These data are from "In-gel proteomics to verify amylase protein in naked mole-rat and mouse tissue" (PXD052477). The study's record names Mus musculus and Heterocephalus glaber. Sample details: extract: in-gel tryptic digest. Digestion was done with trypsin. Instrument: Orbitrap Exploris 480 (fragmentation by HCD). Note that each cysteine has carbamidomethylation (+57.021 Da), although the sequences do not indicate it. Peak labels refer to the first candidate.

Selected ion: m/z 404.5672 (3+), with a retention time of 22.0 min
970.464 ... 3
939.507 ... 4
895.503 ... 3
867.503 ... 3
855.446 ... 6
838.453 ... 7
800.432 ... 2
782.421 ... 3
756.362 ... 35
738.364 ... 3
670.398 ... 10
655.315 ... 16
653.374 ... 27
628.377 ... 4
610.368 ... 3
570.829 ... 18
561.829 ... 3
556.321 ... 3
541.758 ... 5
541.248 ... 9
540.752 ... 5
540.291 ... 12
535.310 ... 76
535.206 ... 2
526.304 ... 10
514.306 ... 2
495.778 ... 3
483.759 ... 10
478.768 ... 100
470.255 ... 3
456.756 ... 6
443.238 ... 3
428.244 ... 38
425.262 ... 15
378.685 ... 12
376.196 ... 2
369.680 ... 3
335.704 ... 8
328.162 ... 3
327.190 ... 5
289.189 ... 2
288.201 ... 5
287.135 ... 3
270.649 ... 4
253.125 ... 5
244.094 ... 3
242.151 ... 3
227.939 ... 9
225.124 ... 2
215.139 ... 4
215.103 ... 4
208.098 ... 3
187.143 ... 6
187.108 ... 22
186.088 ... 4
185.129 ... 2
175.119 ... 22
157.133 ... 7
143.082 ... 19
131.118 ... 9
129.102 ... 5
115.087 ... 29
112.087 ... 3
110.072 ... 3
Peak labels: {"y8++": 478.77, "y9++": 535.31, "y7++": 428.24, "a2": 115.09, "y5-NH3": 653.37, "y1": 175.12, "b2": 143.08, "y10++": 570.83, "y5": 670.40, "y9-H2O++": 526.30, "y5++": 335.70, "y7-NH3": 838.45, "int. AL-CO": 157.13, "int. LT-CO": 187.14, "y5-NH3++": 327.19, "y8-NH3": 939.51, "int. LT": 215.14, "int. GQ": 186.09, "y2-NH3": 287.14, "y10-H2O++": 561.83, "imm(R-NH3)": 112.09, "y3-NH3": 443.24, "y4-NH3": 556.32, "y8-NH3++": 470.26, "int. AL": 185.13}
Leading candidate: AALTGQPLRER
Reliability: 99%
PTMs: none
Chemical formula: C51H90N18O16
Monoisotopic mass: 1210.6782 Da
Taxon: Heterocephalus glaber
Order not fixed by the main ion series: G5-Q6, P7-E10
Probable co-eluting peptide: LQDVTDDHIR, charge 3, m/z 404.54; its peaks: b2 242.15, y2 288.20, y3 425.26, y4 540.29, y5 655.32, y6 756.36, y8 970.46